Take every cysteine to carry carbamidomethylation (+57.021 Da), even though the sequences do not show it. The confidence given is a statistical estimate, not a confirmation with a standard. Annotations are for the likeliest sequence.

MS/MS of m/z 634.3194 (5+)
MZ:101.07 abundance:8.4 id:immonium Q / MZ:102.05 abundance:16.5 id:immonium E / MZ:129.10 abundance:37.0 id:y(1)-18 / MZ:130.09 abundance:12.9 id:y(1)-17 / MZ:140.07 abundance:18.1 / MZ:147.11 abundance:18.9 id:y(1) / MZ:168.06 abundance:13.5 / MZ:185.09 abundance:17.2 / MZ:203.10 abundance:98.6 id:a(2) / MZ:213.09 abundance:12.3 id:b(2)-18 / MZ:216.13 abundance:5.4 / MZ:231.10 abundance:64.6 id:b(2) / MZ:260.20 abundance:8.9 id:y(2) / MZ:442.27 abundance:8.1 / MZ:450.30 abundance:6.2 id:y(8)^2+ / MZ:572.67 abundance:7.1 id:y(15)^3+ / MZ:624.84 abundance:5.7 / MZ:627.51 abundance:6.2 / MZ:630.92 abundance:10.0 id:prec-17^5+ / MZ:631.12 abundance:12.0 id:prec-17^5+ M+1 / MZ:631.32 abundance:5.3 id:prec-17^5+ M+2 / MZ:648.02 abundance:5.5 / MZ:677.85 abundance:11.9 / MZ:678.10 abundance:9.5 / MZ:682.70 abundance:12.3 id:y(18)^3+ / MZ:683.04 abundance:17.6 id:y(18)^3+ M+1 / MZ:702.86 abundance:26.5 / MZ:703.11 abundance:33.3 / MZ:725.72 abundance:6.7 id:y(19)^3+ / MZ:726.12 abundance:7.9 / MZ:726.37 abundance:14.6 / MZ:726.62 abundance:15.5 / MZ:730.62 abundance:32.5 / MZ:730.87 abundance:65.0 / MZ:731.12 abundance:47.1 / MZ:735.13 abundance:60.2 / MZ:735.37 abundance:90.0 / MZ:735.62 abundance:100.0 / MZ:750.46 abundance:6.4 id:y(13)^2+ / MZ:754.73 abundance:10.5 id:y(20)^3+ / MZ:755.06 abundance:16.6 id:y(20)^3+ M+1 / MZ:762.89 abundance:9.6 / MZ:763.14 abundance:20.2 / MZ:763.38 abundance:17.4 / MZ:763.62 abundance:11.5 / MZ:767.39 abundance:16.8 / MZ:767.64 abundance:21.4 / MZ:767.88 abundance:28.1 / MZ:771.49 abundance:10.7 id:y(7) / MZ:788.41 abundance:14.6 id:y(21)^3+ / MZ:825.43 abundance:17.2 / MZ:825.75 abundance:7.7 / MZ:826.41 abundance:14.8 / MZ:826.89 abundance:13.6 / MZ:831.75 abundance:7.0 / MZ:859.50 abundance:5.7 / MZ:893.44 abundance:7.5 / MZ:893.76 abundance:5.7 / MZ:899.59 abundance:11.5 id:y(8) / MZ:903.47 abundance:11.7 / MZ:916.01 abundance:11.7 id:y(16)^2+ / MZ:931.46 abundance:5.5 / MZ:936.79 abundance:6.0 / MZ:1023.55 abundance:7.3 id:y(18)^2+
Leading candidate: TEETSKETSESQDSEKENTKKDLLGIIK (highly likely, 90%)
Formula: C131H223N35O55
Monoisotopic mass: 3166.5729 Da
Precursor mass error: -3.9 ppm
Protein: Small ribosomal subunit protein mS31 (MRPS31, Q92665)
Species: Homo sapiens
Stretches of unproven order: T1-E2, E3-E7, S11-Q12, S14-E15, K16-K20, D22-I26

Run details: Sample organism: Homo sapiens. Digestion of the proteins employed trypsin. The technique used to fragment the peptides was HCD.